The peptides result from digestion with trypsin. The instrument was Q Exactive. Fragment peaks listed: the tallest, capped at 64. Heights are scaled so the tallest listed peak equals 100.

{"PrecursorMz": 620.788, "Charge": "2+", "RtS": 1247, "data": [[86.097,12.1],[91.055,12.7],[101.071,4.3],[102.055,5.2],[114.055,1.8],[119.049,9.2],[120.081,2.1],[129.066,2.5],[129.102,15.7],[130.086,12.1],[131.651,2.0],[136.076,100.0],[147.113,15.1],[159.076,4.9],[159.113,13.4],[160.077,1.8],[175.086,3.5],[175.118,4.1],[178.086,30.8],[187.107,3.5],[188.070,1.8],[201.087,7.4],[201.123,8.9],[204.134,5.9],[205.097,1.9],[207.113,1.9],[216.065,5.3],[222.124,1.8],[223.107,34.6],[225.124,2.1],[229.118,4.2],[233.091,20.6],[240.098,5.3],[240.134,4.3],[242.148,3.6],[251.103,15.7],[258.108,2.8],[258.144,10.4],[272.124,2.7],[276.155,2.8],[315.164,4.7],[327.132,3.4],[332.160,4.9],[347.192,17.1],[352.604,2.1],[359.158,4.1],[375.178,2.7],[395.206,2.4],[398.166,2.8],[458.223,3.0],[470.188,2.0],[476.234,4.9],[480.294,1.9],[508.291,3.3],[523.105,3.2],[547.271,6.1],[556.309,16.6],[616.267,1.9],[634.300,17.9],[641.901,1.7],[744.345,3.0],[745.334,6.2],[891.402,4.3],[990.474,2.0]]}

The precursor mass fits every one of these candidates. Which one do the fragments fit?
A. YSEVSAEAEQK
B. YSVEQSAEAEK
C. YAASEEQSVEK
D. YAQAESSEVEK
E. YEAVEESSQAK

B: YSVEQSAEAEK.

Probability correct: 99%
Assignments: 101.071 (immonium Q), 102.055 (immonium E), 129.102 (y1-H2O), 130.086 (y1-NH3), 136.076 (immonium Y), 147.113 (y1), 159.076 (SA internal), 159.113 (SV-CO internal), 187.107 (SV internal), 201.087 (AE internal), 201.123 (VE-CO internal), 223.107 (a2), 229.118 (VE internal), 233.091 (b2-H2O), 240.098 (EQ-H2O internal), 251.103 (b2), 258.108 (EQ internal), 258.144 (y2-H2O), 272.124 (AEA internal), 276.155 (y2), 332.160 (b3-H2O), 347.192 (y3), 359.158 (SAEA internal), 458.223 (y4-H2O), 476.234 (y4), 547.271 (y5), 634.300 (y6), 744.345 (y7-H2O), 745.334 (y7-NH3), 891.402 (y8), 990.474 (y9)